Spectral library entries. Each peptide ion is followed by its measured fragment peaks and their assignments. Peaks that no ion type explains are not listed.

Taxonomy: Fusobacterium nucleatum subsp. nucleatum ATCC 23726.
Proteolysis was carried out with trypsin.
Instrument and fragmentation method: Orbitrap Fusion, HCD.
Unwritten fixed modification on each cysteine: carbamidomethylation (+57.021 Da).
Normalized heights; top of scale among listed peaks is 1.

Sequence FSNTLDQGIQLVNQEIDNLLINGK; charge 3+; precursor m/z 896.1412
204.135(0.489) = y2+
207.113(0.126) = a2+
214.155(0.118) = int(IQ-CO)
216.098(0.167) = int(NT)
227.176(0.111) = int(LL)
228.135(0.132) = int(NL)
230.078(0.145) = int(DN)
235.108(0.149) = b2+
242.150(0.194) = int(IQ)
243.109(0.326) = int(NQ)
244.093(0.152) = int(DQ)
285.120(0.112) = int(SNT-H2O)
299.172(0.242) = int(QGI)
301.115(0.172) = int(DQG)
301.151(0.278) = y3-NH3+
303.131(0.110) = int(SNT)
318.178(1.000) = y3+
341.219(0.210) = int(QLV)
343.162(0.437) = int(IDN)
372.152(0.317) = int(NQE)
414.199(0.128) = int(LDQG)
414.235(0.142) = y4-NH3+
431.262(0.640) = y4+
432.189(0.215) = b4-H2O+
450.199(0.174) = b4+
456.246(0.355) = int(IDNL)
544.346(0.431) = y5+
545.271(0.116) = b5-H2O+
563.283(0.120) = b5+
657.430(0.125) = y6+
678.309(0.176) = b6+
771.472(0.176) = y7+
845.379(0.197) = b8-H2O+
846.368(0.200) = b8-NH3+
863.389(0.299) = b8+
886.498(0.395) = y8+
958.461(0.150) = b9-H2O+
959.451(0.150) = b9-NH3+
976.474(0.186) = b9+
999.582(0.317) = y9+
1087.511(0.134) = b10-NH3+
1104.531(0.154) = b10+
1128.625(0.177) = y10+
1217.614(0.106) = b11+
1370.721(0.193) = y12+
1371.720(0.205) = y12+ isotope
P(correct): 0.99

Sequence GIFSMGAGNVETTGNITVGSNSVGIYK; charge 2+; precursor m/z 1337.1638
157.097(0.083) = int(VG)
171.113(0.142) = b2+
187.144(0.108) = int(IT-CO)
215.139(0.117) = int(IT)
228.134(0.105) = int(NI)
235.108(0.166) = int(FS)
243.109(0.079) = int(AGN)
258.145(0.075) = int(TVG)
310.177(0.623) = y2+
318.182(0.121) = b3+
387.203(0.120) = b4-H2O+
400.184(0.082) = int(GNVE)
405.214(0.085) = b4+
423.261(0.087) = y3+
480.283(0.864) = y4+
579.351(0.222) = y5+
646.306(0.089) = b7-H2O+
666.384(0.312) = y6+
780.424(0.207) = y7+
867.458(0.186) = y8+
924.480(1.000) = y9+
934.446(0.119) = b10+
1023.547(0.289) = y10+
1124.596(0.641) = y11+
1237.679(0.150) = y12+
1351.718(0.124) = y13+
1408.749(0.192) = y14+
1509.797(0.102) = y15+
1510.797(0.138) = y15+ isotope
1610.837(0.167) = y16+
1739.891(0.081) = y17+
1740.884(0.119) = y17+ isotope
P(correct): 0.99

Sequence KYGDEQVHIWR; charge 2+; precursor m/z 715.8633
136.076(0.572) = immonium Y
175.119(0.456) = y1+
274.156(0.124) = b2-H2O+
349.184(0.152) = b3+
361.199(0.329) = y2+
474.283(0.234) = y3+
611.343(0.535) = y4+
710.412(0.266) = y5+
838.471(0.331) = y6+
967.515(0.465) = y7+
1082.542(0.209) = y8+
1139.563(1.000) = y9+
1302.628(0.783) = y10+
P(correct): 0.99

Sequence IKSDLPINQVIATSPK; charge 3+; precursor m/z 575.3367
147.113(0.329) = y1+
157.134(0.098) = int(IA-CO)
175.072(0.205) = int(SD-CO)
183.150(0.146) = int(LP-CO)
185.129(0.094) = int(IA)
185.165(0.341) = int(VI-CO)
200.140(0.068) = int(IN-CO)
203.067(0.211) = int(SD)
211.145(0.084) = int(LP)
213.160(0.225) = int(VI)
226.155(0.096) = y2-H2O+
228.135(0.064) = int(IN)
242.187(0.080) = b2+
243.109(0.153) = int(NQ)
244.166(0.606) = y2+
298.140(0.153) = int(SDL-H2O)
316.151(0.102) = int(SDL)
325.188(0.102) = int(PIN)
327.695(0.119) = b6++
331.198(0.241) = y3+
357.178(0.120) = int(ATSP)
432.246(0.181) = y4+
444.246(0.155) = b4+
453.247(0.123) = int(PINQ)
503.284(0.599) = y5+
557.331(0.306) = b5+
616.368(1.000) = y6+
654.384(0.146) = b6+
715.437(0.286) = y7+
767.467(0.153) = b7+
843.495(0.092) = y8+
881.510(0.065) = b8+
957.536(0.133) = y9+
1009.569(0.093) = b9+
P(correct): 0.99